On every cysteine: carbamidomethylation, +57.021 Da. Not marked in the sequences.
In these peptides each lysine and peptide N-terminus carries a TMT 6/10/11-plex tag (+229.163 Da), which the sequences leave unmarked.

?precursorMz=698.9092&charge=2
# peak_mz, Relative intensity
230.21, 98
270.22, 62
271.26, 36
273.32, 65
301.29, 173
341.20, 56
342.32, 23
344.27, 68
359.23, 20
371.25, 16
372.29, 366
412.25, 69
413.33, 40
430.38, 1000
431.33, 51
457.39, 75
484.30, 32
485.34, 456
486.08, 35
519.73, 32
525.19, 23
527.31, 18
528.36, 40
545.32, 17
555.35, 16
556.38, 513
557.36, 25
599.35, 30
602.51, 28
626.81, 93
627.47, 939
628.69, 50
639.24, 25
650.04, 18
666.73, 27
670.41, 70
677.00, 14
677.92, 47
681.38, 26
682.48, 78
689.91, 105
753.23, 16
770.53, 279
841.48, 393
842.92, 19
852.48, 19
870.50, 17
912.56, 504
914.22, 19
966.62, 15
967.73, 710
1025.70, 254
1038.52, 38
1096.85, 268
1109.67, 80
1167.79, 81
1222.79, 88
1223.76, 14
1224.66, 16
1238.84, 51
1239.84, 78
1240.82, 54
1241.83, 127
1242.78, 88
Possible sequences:
#1 AALAAAPGDAAIR 0.99
Modifications: only the fixed ones | Formula: C58[13C]4H106N17[15N]O18 | Theoretical neutral mass: 1395.8037 Da | Intensity explained: 81% | Bond coverage: 10 of 12 | Protein: peptidylprolyl isomerase (PAPYR_11920, A0ABQ8U2W1) | Taxon: Paratrimastix pyriformis | Stretches of unproven order: A6-P7, G8-D9
Identified fragments: [(359.23, "y3"), (430.38, "y4"), (602.51, "y6"), (770.53, "y8"), (841.48, "y9"), (912.56, "y10"), (1025.70, "y11"), (1096.85, "y12"), (301.29, "b1"), (372.29, "b2"), (485.34, "b3"), (556.38, "b4"), (627.47, "b5"), (967.73, "b9"), (1038.52, "b10"), (1109.67, "b11"), (1222.79, "b12"), (270.22, "y2-H2O"), (681.38, "y7-H2O"), (682.48, "y7-NH3"), (273.32, "a1"), (344.27, "a2"), (457.39, "a3"), (689.91, "precursor-H2O++"), (431.33, "y4 iso1"), (557.36, "b4 iso1"), (1223.76, "b12 iso1")]

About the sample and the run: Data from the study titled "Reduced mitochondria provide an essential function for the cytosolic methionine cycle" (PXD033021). The specimen is from Paratrimastix pyriformis. Conditions of this sample: material: cells; tmt channels: differential centrifugation subcellular fractions (LOPIT). Digestion enzyme: trypsin. Tandem mass spectra were obtained on Orbitrap Fusion by means of CID fragmentation. Expect fragment mass errors of up to 0.5 m/z.